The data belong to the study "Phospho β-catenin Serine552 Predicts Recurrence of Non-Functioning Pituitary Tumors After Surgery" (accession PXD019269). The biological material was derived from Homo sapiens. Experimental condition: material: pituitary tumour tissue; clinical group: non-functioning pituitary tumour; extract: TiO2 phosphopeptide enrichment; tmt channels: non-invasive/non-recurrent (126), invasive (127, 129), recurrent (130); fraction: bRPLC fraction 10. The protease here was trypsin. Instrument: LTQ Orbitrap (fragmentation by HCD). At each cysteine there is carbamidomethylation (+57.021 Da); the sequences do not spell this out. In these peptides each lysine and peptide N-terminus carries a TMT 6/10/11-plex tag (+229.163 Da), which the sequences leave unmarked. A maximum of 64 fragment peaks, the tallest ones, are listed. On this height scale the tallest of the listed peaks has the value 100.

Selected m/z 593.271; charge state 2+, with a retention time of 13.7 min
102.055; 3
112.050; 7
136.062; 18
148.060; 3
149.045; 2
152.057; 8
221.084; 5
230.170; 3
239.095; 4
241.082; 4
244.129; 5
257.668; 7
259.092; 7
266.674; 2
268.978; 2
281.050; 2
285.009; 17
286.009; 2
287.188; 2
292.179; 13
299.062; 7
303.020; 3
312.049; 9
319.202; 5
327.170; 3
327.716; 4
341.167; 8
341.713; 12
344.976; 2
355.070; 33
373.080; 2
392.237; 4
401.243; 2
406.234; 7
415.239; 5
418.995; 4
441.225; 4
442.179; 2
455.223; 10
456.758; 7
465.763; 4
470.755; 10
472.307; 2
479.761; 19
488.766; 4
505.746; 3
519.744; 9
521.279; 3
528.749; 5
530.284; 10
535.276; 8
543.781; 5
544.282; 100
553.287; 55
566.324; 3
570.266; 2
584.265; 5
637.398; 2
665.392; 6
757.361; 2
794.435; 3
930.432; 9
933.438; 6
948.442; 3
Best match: GARS(+79.97)VEEE
Estimated probability: 0.99
Mods: phosphorylation on S4
Calculated mass: 1184.5277 Da
Backbone bonds with an ion: 4 of 7
Protein match: Voltage-gated monoatomic cation channel TMEM109 (TMEM109, Q9BVC6)
Protein positions: 236-243
Protein's organism: Homo sapiens
Observed mass: 1184.527 Da
Ions assigned: y(1) 148.060, b(1) 287.188, b(4)²⁺ 341.167, b(6)²⁺ 455.223, b(7)²⁺ 519.744, y(2)-H2O 259.092, b(4)-H3PO4²⁺ 292.179, b(5)-H3PO4²⁺ 341.713, b(6)-H3PO4²⁺ 406.234, b(7)-H3PO4²⁺ 470.755, prec-H3PO4²⁺ 544.282, prec-H2O²⁺ 584.265, immonium E 102.055, tag ion 230.170